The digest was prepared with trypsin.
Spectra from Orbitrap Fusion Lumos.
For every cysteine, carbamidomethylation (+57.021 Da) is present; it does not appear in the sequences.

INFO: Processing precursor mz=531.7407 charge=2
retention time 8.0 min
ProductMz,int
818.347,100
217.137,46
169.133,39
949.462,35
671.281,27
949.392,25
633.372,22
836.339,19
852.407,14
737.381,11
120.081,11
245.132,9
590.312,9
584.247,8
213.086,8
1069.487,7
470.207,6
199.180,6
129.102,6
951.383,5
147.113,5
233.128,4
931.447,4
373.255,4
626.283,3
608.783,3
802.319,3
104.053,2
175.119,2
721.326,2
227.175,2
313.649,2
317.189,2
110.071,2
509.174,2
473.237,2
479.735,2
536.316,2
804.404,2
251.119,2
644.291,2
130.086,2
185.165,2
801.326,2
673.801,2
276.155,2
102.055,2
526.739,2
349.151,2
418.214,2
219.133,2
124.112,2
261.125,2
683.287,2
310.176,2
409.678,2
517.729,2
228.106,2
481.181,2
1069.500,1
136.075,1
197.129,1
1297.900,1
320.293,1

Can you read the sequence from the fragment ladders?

The neutral mass is 1061.467 Da for the 2+ precursor at m/z 531.7407.

With water plus a proton (19.018) as the starting point, the y ladder from the C-terminus reads:
y1 147.113: +128.095 = K
y2 310.176: +163.063 = Y
y3 470.207: +160.031 = C(+57.02)
y4 584.247: +114.040 = N
y5 671.281: +87.034 = S
y6 818.347: +147.066 = F
y7 949.392: +131.045 = M
What is left from the last y ion to MH+: 113.08 = L/I

Spectrum assigned to LMFSNCYK (calc. 1061.467 Da). Telling L from I takes more than these masses.

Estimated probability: 0.99
Fragment matches: 104.053 is imm(M) | 120.081 is imm(F) | 129.102 is y1-H2O | 130.086 is y1-NH3 | 136.075 is imm(Y) | 147.113 is y1 | 217.137 is a2 | 245.132 is b2 | 310.176 is y2 | 349.151 is FSN internal | 409.678 is y6++ | 470.207 is y3 | 584.247 is y4 | 671.281 is y5 | 801.326 is y6-NH3 | 818.347 is y6 | 949.392 is y7